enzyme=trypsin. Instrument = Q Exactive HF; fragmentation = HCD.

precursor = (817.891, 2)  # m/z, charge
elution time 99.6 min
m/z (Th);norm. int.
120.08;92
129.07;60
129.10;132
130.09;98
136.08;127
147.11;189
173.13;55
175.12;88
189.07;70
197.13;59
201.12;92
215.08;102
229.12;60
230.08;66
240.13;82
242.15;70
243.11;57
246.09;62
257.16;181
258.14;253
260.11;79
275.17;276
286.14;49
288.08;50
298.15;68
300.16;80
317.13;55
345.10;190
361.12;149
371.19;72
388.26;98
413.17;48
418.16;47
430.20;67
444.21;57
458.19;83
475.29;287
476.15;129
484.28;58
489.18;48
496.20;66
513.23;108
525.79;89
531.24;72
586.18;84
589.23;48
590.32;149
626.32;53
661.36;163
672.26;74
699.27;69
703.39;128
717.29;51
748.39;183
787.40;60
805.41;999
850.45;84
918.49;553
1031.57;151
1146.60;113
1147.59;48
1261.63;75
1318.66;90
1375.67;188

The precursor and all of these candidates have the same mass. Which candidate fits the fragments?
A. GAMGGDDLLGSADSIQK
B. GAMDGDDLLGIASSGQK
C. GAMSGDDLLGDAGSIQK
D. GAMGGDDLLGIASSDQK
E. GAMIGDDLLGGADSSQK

Answer: A
Tally of matched b and y ions: 19 for A, 5 for B, 7 for C, 15 for D and 5 for E.

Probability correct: 99%
Fragment ions: 129.07 = b2, 129.10 = y1-H2O, 130.09 = y1-NH3, 147.11 = y1, 173.13 = SI-CO internal, 189.07 = MG internal, 201.12 = SI internal, 229.12 = DL internal, 230.08 = GGD internal, 242.15 = IQ internal, 246.09 = MGG internal, 257.16 = y2-H2O, 258.14 = y2-NH3, 260.11 = b3, 275.17 = y2, 288.08 = GDD internal, 317.13 = b4, 345.10 = GGDD internal, 361.12 = MGGD internal, 388.26 = y3, 444.21 = DSIQ internal, 475.29 = y4, 489.18 = b6, 590.32 = y5, 661.36 = y6, 699.27 = b8-H2O, 717.29 = b8, 748.39 = y7, 787.40 = y8-H2O, 805.41 = y8, 918.49 = y9, 1031.57 = y10, 1146.60 = y11, 1261.63 = y12, 1318.66 = y13, 1375.67 = y14